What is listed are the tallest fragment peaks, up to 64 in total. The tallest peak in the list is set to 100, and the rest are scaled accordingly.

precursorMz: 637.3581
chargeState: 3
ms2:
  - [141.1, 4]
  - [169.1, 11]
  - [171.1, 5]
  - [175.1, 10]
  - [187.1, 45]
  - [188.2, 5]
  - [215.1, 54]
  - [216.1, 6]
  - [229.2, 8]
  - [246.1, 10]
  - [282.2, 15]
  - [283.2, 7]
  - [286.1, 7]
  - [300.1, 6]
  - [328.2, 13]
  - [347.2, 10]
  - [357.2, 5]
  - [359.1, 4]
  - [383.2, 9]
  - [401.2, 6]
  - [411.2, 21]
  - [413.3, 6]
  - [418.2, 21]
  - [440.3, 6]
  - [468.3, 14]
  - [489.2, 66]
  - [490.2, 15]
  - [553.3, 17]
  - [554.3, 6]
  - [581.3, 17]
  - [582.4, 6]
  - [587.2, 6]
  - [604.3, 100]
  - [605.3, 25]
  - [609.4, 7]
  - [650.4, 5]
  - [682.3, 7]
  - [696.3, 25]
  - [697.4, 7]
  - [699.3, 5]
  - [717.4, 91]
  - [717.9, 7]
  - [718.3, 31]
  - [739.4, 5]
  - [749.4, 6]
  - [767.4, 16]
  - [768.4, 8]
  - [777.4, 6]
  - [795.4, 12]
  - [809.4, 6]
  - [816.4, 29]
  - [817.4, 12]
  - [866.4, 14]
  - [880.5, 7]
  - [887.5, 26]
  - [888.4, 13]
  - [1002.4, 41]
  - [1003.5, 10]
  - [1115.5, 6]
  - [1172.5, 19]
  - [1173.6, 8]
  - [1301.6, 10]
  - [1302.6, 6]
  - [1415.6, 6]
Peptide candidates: {"TLIPALEGIDAVIDAATAR": "99%"}
Formula: C84H144N22O28
Precursor mass error: +0.2 ppm
Intensity explained: 72%
Backbone bonds with an ion: 15 of 18
Observed mass: 1909.052 Da
Order not shown by the fragments: T1-L2, P4-L6
Explained peaks: 175.1 [y1]; 187.1 [a2]; 215.1 [b2]; 229.2 [y2-NH3]; 246.1 [y2]; 328.2 [b3]; 347.2 [y3]; 359.1 [y7++]; 401.2 [y4-NH3]; 418.2 [y4]; 468.3 [a5]; 489.2 [y5]; 490.2 [y5 M+1]; 581.3 [a6]; 604.3 [y6]; 605.3 [y6 M+1]; 609.4 [b6]; 717.4 [y7]; 767.4 [a8]; 777.4 [b8-H2O]; 795.4 [b8]; 816.4 [y8]; 817.4 [y8 M+1]; 887.5 [y9]; 888.4 [y9 M+1]; 1002.4 [y10]; 1003.5 [y10 M+1]; 1115.5 [y11]; 1172.5 [y12]; 1173.6 [y12 M+1]; 1301.6 [y13]; 1302.6 [y13 M+1]

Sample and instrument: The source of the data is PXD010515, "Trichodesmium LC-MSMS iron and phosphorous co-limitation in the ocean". Sample organism: Trichodesmium erythraeum IMS101. Conditions of this sample: strain: IMS101. Digestion of the proteins employed trypsin. Acquired on Orbitrap Fusion. Fragments were measured at unit resolution, so match them within 0.5 m/z.